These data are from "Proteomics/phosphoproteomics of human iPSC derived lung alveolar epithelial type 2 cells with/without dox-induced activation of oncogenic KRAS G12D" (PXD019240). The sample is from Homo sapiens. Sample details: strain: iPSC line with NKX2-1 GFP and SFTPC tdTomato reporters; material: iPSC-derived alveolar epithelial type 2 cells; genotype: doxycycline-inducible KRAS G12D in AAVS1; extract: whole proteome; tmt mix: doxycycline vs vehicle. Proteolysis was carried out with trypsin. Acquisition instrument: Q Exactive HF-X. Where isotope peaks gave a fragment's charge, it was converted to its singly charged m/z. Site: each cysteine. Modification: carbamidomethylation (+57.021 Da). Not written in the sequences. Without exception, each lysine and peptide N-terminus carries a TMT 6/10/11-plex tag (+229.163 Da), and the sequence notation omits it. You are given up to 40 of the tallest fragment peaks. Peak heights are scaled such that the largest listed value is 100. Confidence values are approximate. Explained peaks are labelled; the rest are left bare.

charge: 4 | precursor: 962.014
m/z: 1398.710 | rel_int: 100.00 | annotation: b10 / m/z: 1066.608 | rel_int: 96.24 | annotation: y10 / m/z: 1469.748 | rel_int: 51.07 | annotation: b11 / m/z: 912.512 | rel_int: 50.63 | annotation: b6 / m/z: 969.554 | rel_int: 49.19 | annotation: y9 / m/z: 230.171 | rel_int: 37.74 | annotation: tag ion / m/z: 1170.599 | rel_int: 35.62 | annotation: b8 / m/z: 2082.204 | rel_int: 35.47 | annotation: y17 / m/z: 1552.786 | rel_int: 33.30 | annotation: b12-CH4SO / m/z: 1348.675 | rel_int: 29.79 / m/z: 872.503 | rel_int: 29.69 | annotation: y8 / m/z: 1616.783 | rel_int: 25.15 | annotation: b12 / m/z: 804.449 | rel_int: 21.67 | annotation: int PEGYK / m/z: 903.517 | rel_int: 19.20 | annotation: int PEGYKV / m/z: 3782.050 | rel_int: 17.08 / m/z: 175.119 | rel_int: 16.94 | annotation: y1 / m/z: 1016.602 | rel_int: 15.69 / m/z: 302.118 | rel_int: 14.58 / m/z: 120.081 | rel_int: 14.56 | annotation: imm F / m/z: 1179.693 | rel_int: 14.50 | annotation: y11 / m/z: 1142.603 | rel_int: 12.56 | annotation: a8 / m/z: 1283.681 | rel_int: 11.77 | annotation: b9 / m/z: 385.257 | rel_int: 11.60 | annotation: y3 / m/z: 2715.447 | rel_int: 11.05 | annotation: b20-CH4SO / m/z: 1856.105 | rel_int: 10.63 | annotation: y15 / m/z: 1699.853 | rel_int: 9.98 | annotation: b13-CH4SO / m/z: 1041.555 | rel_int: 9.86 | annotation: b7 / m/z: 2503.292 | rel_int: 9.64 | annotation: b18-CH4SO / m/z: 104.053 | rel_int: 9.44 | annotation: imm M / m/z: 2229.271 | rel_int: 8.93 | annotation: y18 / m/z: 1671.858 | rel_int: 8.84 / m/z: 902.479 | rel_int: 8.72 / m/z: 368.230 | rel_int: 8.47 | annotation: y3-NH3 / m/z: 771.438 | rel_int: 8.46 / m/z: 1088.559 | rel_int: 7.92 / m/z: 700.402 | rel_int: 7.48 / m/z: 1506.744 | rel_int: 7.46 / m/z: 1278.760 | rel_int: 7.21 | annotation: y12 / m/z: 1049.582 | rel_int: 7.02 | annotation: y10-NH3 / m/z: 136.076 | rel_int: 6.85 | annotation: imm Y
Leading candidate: NRPLSDEELDAM[+15.9949]FPEGYKVLPPPAGYVPIR
Estimated probability: 99%
Lower-ranked matches: none
Molecular formula: C170[13C]8H276N40[15N]2O50S
Calculated monoisotopic mass: 3844.0275 Da
Species: Homo sapiens
Precursor neutral mass: 3844.027 Da
Residues whose order the peaks leave open: N1-D6, P14-E15, G16-K18, P23-V27, P28-I29